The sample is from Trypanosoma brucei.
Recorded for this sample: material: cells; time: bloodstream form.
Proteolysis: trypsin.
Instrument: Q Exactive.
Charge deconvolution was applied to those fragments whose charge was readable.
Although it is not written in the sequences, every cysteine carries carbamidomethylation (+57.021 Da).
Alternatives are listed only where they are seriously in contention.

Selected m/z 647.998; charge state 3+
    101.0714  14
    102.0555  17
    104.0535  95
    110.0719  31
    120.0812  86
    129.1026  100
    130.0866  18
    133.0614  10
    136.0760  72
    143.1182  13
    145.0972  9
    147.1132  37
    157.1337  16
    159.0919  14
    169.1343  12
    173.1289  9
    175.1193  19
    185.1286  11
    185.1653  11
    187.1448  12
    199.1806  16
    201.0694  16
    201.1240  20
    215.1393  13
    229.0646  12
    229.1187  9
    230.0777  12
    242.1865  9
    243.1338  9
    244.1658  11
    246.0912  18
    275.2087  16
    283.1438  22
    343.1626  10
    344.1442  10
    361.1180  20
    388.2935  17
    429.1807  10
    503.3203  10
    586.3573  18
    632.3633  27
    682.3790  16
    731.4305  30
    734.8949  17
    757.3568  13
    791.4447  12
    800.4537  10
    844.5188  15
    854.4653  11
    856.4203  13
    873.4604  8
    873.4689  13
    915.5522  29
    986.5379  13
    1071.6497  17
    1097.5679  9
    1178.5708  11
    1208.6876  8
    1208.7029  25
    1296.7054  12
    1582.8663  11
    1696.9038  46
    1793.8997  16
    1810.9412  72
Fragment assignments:
| m/z | ion |
|---|---|
| 147.1132 | y1 +K |
| 275.2087 | y2 +K |
| 388.2935 | y3 +L |
| 503.3203 | y4 +D |
| 632.3633 | y5 +E |
| 731.4305 | y6 +V |
| 844.5188 | y7 +L |
| 915.5522 | y8 +A |
| 1071.6497 | y10 +GV |
| 1208.7029 | y11 +H |
| 734.8949 | y13^2 +ME |
| 791.4447 | y14^2 +L |
| 1696.9038 | y15 +D |
| 1810.9412 | y16 +N |
| 246.0912 | b2 +MN |
| 361.1180 | b3 +D |
| 129.1026 | y1-H2O |
| 130.0866 | y1-NH3 |
| 1793.8997 | y16-NH3 |
| 229.0646 | b2-NH3 |
| 157.1337 | int(AL-CO) |
| 185.1286 | int(AL) |
| 201.1240 | int(DL-CO) |
| 229.1187 | int(DL) |
| 230.0777 | int(ND) |
| 242.1865 | int(LK) |
| 343.1626 | int(NDL) |
| 344.1442 | int(VED) |
| 102.0555 | imm E |
| 104.0535 | imm M |
| 110.0719 | imm H |
Best candidate: MNDLMEHGVALVEDLKK (secure)
Modifications: none; Chemical formula: C83H140N22O27S2; Monoisotopic mass: 1940.9700 Da; Explained intensity: 59%; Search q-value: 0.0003; Taxon: Trypanosoma brucei; Observed mass: 1940.972 Da